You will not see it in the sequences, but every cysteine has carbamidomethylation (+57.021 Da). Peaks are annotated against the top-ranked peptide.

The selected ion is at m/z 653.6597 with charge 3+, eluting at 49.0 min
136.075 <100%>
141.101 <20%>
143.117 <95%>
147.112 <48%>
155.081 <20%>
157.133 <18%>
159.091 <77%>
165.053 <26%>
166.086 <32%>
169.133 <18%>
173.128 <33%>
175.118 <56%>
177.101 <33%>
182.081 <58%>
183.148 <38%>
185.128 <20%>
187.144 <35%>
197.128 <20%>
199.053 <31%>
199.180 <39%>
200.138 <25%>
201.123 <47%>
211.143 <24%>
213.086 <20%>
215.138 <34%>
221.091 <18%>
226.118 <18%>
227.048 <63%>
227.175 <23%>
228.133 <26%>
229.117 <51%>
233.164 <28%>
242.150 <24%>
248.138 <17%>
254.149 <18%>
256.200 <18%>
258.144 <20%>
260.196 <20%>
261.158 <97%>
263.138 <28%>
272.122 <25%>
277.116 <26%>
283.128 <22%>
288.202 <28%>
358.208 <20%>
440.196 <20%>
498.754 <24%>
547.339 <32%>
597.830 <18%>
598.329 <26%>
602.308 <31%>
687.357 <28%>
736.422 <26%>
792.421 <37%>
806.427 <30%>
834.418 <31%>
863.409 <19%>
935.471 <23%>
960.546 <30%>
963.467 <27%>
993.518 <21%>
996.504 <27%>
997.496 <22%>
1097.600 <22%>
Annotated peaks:
y(1): 147.112
y(8): 996.504
y(8)^2+: 498.754
b(2): 263.138
b(7): 687.357
b(8): 834.418
b(9): 963.467
y(2)-18: 258.144
a(8): 806.427
a(9): 935.471
Imm-Y: 136.075
Likeliest peptide: YVRPGGGFEPN[Deamidated]FTLFEK
Confidence: uncertain
Neutral mass: 1957.957 Da

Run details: Conditions of this sample: material: liver. Cleaved with trypsin. Peptide fragmentation: HCD.